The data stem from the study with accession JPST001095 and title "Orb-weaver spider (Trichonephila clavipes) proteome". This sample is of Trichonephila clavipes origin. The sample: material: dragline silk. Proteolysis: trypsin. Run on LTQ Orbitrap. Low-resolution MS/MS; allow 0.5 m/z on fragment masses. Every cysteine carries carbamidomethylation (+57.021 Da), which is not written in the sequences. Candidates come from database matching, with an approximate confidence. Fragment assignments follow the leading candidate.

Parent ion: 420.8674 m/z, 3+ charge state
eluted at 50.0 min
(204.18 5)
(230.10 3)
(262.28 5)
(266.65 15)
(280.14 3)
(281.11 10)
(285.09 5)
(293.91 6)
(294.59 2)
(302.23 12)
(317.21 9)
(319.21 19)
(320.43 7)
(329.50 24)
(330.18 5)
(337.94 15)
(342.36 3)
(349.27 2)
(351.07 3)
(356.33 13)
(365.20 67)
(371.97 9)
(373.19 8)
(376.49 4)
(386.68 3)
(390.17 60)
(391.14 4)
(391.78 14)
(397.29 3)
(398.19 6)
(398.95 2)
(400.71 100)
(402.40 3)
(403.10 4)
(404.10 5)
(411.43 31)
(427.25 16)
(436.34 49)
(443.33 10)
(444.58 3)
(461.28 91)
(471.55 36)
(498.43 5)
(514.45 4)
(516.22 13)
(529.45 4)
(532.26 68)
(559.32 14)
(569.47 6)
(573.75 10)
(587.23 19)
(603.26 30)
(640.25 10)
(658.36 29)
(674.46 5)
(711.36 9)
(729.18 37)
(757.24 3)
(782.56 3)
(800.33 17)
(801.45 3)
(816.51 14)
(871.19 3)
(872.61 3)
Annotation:
- 204.18: y2 +GK
- 319.21: y3 +D
- 390.17: y4 +A
- 461.28: y5 +A
- 532.26: y6 +A
- 266.65: y6^2
- 603.26: y7 +A
- 674.46: y8 +A
- 337.94: y8^2
- 816.51: y10 +AA
- 573.75: y14^2
- 230.10: b3 +GGD
- 317.21: b4 +S
- 587.23: b8
- 658.36: b9 +A
- 729.18: b10 +A
- 365.20: b10^2
- 800.33: b11 +A
- 400.71: b11^2
- 436.34: b12^2 +A
- 471.55: b13^2 +A
- 640.25: b9-H2O
- 356.33: b10-H2O^2
- 391.78: b11-H2O^2
- 427.25: b12-H2O^2 or b6-H2O
- 516.22: b7 or y13^2
- 391.14: y4+i
- 801.45: b11+i
Possible sequences: {"GGDSGAAAAAAAADGK": "99%"}
Formula: C49H81N17O22
Theoretical neutral mass: 1259.5742 Da
Explained intensity: 77%
Bonds covered: 11 of 15
Source protein: Major ampullate spidroin 3B variant 3 (MaSp3B3, A0A8X6WIM3)
Position in protein: 2216-2231
Precursor neutral mass: 1259.580 Da
Residues whose order the peaks leave open: G5-A6, G15-K16